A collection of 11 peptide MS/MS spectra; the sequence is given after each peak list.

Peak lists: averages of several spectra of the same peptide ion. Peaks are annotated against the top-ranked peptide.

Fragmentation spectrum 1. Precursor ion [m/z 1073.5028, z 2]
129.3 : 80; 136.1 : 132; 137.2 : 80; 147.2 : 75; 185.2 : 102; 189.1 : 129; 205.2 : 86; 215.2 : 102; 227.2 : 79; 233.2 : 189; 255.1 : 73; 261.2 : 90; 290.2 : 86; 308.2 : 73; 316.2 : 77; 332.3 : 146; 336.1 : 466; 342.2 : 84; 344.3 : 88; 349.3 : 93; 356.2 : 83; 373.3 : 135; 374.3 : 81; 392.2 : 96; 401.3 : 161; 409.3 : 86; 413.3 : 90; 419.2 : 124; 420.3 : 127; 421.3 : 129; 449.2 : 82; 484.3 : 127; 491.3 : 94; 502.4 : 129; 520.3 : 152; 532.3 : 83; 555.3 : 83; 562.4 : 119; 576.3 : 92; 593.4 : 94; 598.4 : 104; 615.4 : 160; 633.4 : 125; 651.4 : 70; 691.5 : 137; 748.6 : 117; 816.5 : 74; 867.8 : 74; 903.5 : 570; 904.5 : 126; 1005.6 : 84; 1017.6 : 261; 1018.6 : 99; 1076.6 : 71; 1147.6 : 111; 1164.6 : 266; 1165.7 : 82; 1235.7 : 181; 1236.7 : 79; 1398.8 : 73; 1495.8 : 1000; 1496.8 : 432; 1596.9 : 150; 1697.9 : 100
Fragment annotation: 147.2 = y1 +K; 349.3 = y3 +MA; 420.3 = y4 +A; 491.3 = y5 +A; 562.4 = y6 +A; 691.5 = y7 +E; 903.5 = y9 +PD; 1017.6 = y10 +N; 1164.6 = y11 +F; 1235.7 = y12 +A; 1398.8 = y13 +Y; 1495.8 = y14 +P; 1596.9 = y15 +T; 1697.9 = y16 +T; 189.1 = b2 +MG; 336.1 = b3 +F; 449.2 = b4 +L; 651.4 = b6 +TT; 332.3 = y3-NH3; 1147.6 = y11-NH3; 532.3 = b5-H2O; 633.4 = b6-H2O; 308.2 = a3; 421.3 = a4; 748.6 = b7 or y14(2+); 136.1 = imm(Y); 904.5 = y9 iso1; 1018.6 = y10 iso1; 1165.7 = y11 iso1; 1236.7 = y12 iso1; 1496.8 = y14 iso1
Proposed peptide: MGFLTTPYAFNPDEAAAMAK (almost certain, 99%)
Modifications: none; Calculated mass: 2144.9911 Da; Bonds covered: 16 of 19

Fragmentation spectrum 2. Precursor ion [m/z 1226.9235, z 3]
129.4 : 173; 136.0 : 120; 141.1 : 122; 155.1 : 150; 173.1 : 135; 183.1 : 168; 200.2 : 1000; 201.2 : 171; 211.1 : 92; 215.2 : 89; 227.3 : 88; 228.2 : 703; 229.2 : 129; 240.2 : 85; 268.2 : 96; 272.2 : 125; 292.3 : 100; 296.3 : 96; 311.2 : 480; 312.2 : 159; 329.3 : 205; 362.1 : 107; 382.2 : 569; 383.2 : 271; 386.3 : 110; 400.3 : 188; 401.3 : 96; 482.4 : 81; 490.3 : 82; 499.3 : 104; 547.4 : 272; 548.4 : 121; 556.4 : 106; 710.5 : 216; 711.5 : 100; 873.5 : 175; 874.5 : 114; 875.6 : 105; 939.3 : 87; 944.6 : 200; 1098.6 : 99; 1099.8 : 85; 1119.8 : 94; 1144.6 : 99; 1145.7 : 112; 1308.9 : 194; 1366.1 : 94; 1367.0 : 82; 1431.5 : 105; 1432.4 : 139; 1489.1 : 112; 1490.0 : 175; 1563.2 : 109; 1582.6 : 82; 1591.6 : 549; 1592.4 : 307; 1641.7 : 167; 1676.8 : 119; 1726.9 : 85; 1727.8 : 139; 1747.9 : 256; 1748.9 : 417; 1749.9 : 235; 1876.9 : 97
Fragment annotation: 490.3 = y4; 547.4 = y5 +G; 710.5 = y6 +Y; 873.5 = y7 +Y; 944.6 = y8 +A; 1144.6 = y10 +SL; 1747.9 = y15; 1119.8 = y19(2+); 1366.1 = y23(2+); 1431.5 = y24(2+) +M; 1489.1 = y25(2+) +D; 228.2 = b2 +NI; 329.3 = b3 +T; 400.3 = b4 +A; 499.3 = b5 +V; 556.4 = b6 +G; 211.1 = b2-NH3; 311.2 = b3-H2O; 382.2 = b4-H2O; 482.4 = b5-NH3; 200.2 = a2; 548.4 = y5 iso1; 711.5 = y6 iso1; 874.5 = y7 iso1
Proposed peptide: NITAVGFDMDYTLAQYKPETFESLAYYGTIEK (almost certain, 99%)
Modifications: none; Calculated mass: 3677.7487 Da; Bonds covered: 16 of 31

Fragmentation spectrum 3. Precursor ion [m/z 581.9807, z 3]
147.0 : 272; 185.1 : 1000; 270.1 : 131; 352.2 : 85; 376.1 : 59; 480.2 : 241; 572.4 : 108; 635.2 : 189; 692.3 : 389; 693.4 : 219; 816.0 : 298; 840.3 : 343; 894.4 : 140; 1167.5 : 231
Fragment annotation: 147.0 = y1 +K; 840.3 = y7; 1167.5 = y10 +DLV; 816.0 = y15(2+); 270.1 = b3 +LVG; 692.3 = b7; 185.1 = a2; 693.4 = b7 iso1
Proposed peptide: LVGAHVDLVSKEEYGK (highly likely, 90%)
Modifications: none; Calculated mass: 1742.9203 Da; Bonds covered: 6 of 15

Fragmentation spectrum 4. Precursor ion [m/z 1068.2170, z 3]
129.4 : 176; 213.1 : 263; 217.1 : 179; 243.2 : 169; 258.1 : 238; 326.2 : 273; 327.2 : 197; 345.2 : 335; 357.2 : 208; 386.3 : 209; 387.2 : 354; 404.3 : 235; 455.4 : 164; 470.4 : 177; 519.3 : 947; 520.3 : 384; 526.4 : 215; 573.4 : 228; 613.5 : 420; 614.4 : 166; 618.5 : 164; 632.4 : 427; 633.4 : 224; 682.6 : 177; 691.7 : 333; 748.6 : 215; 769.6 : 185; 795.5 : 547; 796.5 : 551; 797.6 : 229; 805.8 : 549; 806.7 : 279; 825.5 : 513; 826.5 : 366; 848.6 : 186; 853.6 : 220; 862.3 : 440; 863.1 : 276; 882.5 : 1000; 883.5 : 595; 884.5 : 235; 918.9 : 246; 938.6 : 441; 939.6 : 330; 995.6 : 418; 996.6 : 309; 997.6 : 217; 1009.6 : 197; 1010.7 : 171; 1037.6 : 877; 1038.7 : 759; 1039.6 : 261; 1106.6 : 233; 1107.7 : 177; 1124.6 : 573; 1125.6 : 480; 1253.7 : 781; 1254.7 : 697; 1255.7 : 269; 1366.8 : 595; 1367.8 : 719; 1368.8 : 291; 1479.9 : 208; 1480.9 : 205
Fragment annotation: 404.3 = y3 +QEK; 519.3 = y4 +D; 632.4 = y5 +I; 795.5 = y6 +Y; 882.5 = y7 +S; 995.6 = y8 +L; 1124.6 = y9 +E; 1253.7 = y10 +E; 1366.8 = y11 +L; 1479.9 = y12 +I; 470.4 = b9(2+); 748.6 = b14(2+); 805.8 = b15(2+) +D; 862.3 = b16(2+) +L; 386.3 = y3-H2O; 387.2 = y3-NH3; 1106.6 = y9-H2O; 853.6 = b16-H2O(2+); 520.3 = y4 iso1; 633.4 = y5 iso1; 883.5 = y7 iso1; 996.6 = y8 iso1; 1480.9 = y12 iso1
Proposed peptide: LRGQ(+0.98)ASPDLVSEQIDLILEELSYIDQEK (highly likely, 85%); else LRGQASPDLVSEQ(+0.98)IDLILEELSYIDQEK (less likely, 10%)
Modifications: deamidation on Q4; Calculated mass: 3201.6293 Da; Bonds covered: 13 of 27

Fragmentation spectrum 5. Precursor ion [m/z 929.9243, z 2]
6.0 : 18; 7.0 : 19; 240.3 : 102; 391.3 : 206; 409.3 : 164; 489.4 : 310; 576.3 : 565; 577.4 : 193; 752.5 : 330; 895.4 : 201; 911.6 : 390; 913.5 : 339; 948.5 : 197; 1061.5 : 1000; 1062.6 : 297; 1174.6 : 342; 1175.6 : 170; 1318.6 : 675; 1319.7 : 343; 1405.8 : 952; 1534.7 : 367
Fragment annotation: 576.3 = y6; 1061.5 = y11; 1174.6 = y12 +I; 1318.6 = y14 +GS; 1405.8 = y15 +S; 1534.7 = y16 +E; 895.4 = b9-NH3; 577.4 = y6 iso1; 1062.6 = y11 iso1; 1175.6 = y12 iso1; 1319.7 = y14 iso1
Proposed peptide: PNLESGSINGEANGEDGAK (highly likely, 90%)
Modifications: none; Calculated mass: 1857.8341 Da; Bonds covered: 6 of 18

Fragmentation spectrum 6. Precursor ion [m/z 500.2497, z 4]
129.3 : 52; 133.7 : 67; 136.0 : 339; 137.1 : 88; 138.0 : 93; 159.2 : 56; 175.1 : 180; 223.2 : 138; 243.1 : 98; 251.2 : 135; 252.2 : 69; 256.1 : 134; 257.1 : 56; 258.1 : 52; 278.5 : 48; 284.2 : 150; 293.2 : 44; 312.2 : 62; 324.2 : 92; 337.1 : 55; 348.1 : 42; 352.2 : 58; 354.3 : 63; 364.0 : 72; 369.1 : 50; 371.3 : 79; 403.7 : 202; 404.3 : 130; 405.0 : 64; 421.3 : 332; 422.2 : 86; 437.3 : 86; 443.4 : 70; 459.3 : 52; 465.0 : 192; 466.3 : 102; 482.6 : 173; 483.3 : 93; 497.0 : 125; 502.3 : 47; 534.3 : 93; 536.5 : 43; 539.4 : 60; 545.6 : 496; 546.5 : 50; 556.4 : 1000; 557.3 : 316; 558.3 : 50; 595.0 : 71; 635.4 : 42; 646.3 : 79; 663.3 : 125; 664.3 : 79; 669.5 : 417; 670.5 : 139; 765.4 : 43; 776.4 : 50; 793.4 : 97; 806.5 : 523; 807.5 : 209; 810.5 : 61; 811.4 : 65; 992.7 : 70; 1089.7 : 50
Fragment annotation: 175.1 = y1 +R; 312.2 = y2 +H; 459.3 = y3 +F; 556.4 = y4 +P; 669.5 = y5 +L; 806.5 = y6 +H; 992.7 = y7 +W; 497.0 = y7(2+); 1089.7 = y8 +P; 545.6 = y8(2+); 595.0 = y9(2+) +V; 243.1 = b2 +NQ; 371.3 = b3 +Q; 663.3 = b5 +EY; 810.5 = b6 +F; 354.3 = b3-NH3; 483.3 = b4-NH3; 646.3 = b5-NH3; 793.4 = b6-NH3; 136.0 = imm(Y); 159.2 = imm(W); 557.3 = y4 iso1; 670.5 = y5 iso1; 807.5 = y6 iso1
Proposed peptide: NQQEYFVPWHLPFHR (almost certain, 99%)
Modifications: none; Calculated mass: 1996.9696 Da; Bonds covered: 12 of 14

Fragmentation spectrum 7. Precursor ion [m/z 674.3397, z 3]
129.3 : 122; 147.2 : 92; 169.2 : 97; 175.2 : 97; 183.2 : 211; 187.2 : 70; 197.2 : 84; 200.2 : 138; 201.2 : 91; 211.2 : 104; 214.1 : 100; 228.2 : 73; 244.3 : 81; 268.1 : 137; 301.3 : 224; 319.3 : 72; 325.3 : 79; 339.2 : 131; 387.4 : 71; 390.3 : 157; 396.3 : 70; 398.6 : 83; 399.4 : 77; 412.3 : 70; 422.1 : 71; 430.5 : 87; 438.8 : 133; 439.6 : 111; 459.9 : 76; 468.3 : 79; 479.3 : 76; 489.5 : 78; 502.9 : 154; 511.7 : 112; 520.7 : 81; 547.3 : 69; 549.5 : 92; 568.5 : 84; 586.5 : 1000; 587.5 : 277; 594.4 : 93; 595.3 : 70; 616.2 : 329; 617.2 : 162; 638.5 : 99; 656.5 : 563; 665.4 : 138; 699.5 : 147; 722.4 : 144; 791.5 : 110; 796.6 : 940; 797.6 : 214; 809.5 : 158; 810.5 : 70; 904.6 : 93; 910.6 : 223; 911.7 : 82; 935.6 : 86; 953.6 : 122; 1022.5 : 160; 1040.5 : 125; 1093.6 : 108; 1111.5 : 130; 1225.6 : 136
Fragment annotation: 147.2 = y1 +K; 319.3 = y3 +AT; 390.3 = y4 +A; 489.5 = y5 +V; 586.5 = y6 +P; 699.5 = y7 +L; 796.6 = y8 +P; 910.6 = y9 +N; 228.2 = b2 +NI; 479.3 = b4 +NH; 594.4 = b5 +D; 665.4 = b6 +A; 722.4 = b7 +G; 809.5 = b8 +S; 953.6 = b10 +SG; 1040.5 = b11 +S; 520.7 = b11(2+); 1111.5 = b12 +A; 1225.6 = b13 +N; 301.3 = y3-H2O; 211.2 = b2-NH3; 325.3 = b3-NH3; 791.5 = b8-H2O; 468.3 = b10-H2O(2+); 1022.5 = b11-H2O; 1093.6 = b12-H2O; 547.3 = b12-H2O(2+); 200.2 = a2; 587.5 = y6 iso1; 797.6 = y8 iso1; 810.5 = b8 iso1; 911.7 = y9 iso1
Proposed peptide: NINHDAGSSGSANPLPVAATK (almost certain, 99%)
Modifications: none; Calculated mass: 2019.9974 Da; Bonds covered: 16 of 20

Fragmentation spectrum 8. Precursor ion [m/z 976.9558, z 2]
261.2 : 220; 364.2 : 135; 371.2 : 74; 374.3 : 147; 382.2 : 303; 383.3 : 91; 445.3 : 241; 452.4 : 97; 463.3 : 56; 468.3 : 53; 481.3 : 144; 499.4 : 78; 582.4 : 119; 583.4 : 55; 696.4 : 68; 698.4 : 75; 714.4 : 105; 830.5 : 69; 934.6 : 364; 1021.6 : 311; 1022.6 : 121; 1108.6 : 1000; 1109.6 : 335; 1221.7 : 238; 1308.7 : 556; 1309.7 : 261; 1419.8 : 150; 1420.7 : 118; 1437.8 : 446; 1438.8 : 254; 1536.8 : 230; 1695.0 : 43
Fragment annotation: 261.2 = y2 +NK; 374.3 = y3 +L; 445.3 = y4 +A; 934.6 = y9; 1021.6 = y10 +S; 1108.6 = y11 +S; 1221.7 = y12 +I; 1308.7 = y13 +S; 1437.8 = y14 +E; 1536.8 = y15 +V; 1695.0 = y17 +SA; 1419.8 = y14-H2O; 499.4 = b6-NH3; 714.4 = b8-H2O; 1022.6 = y10 iso1; 1109.6 = y11 iso1; 1309.7 = y13 iso1; 1438.8 = y14 iso1
Proposed peptide: NGSSAVESISSGSTEDALNK (almost certain, 99%)
Modifications: none; Calculated mass: 1951.8971 Da; Bonds covered: 11 of 19

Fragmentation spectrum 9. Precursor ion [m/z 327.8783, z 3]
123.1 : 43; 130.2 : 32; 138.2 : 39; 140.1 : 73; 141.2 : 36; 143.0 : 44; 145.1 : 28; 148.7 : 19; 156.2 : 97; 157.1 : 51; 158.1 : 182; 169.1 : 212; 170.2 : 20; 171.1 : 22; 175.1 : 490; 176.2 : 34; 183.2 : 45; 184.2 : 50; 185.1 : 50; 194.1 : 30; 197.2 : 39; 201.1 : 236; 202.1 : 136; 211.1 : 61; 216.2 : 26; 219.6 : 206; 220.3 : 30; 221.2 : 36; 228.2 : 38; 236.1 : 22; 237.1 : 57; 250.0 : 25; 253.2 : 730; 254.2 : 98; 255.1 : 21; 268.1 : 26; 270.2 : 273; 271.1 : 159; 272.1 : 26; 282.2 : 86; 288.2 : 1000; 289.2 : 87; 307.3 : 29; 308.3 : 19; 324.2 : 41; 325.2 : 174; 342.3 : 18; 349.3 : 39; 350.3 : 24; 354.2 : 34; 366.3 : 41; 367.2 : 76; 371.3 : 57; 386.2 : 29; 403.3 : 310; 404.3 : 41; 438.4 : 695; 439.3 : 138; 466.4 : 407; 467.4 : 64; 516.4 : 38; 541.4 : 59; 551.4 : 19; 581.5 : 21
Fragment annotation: 175.1 = y1 +R; 288.2 = y2 +L; 403.3 = y3 +D; 270.2 = b2 +LR; 367.2 = b3 +P; 466.4 = b4 +V; 158.1 = y1-NH3; 253.2 = b2-NH3; 349.3 = b3-H2O; 467.4 = b4 iso1
Proposed peptide: LRPVIDLR (almost certain, 99%)
Modifications: none; Calculated mass: 980.6131 Da; Bonds covered: 6 of 7

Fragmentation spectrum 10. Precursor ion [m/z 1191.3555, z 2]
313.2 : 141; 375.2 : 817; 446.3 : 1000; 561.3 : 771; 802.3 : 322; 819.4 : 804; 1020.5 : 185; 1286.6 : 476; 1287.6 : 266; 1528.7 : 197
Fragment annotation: 446.3 = y4; 561.3 = y5 +D; 819.4 = y7 +EE; 802.3 = b9-H3PO4; 375.2 = y3 or b4
Proposed peptide: MGDADAGS(+79.97)DS(+79.97)S(+79.97)EEAEEDAAER (highly likely, 90%)
Modifications: phosphorylation on S8, phosphorylation on S10 and phosphorylation on S11; Calculated mass: 2380.6965 Da; Bonds covered: 3 of 20

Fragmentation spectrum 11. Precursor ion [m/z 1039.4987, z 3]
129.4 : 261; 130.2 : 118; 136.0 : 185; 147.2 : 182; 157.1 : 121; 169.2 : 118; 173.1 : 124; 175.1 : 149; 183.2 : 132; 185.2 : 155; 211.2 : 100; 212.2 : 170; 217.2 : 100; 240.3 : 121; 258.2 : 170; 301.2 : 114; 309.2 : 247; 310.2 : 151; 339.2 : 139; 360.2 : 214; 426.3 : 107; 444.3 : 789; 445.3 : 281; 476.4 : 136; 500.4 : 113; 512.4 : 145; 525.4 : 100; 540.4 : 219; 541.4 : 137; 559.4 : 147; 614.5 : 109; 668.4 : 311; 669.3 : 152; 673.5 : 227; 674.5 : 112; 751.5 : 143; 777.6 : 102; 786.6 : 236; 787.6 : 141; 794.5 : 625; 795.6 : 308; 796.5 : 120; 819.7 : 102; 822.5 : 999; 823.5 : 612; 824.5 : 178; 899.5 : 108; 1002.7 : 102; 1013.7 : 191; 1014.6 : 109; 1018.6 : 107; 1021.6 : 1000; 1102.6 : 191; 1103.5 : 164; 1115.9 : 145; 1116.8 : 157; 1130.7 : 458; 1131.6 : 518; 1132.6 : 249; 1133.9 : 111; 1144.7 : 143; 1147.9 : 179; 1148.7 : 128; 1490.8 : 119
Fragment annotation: 147.2 = y1 +K; 444.3 = y4 +PSI; 559.4 = y5 +D; 673.5 = y6 +N; 786.6 = y7 +L; 899.5 = y8 +L; 1013.7 = y9 +N; 1144.7 = y10 +M; 540.4 = b6; 751.5 = b9 +PGG; 822.5 = b10 +A; 1131.6 = b13 +PPN(+0.98); 1490.8 = b16 +PFD; 819.7 = b17(2+) +F; 211.2 = b2-NH3; 512.4 = a6; 794.5 = a10; 445.3 = y4 iso1; 674.5 = y6 iso1; 787.6 = y7 iso1; 823.5 = b10 iso1; 1014.6 = y9 iso1; 1132.6 = b13 iso1
Proposed peptide: RAGPSAPGGAPPN(+0.98)PFDFSTM(+15.99)MNLLNDPSIK (highly likely, 90%); else RAGPSAPGGAPPN(+0.98)PFDFSTMM(+15.99)NLLNDPSIK (less likely, 10%)
Modifications: deamidation on N13 and oxidation on M20; Calculated mass: 3115.4743 Da; Bonds covered: 14 of 29

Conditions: The sample was taken from Zea mays. The technique used to fragment the peptides was HCD. Fragment m/z values are accurate only to about 0.5.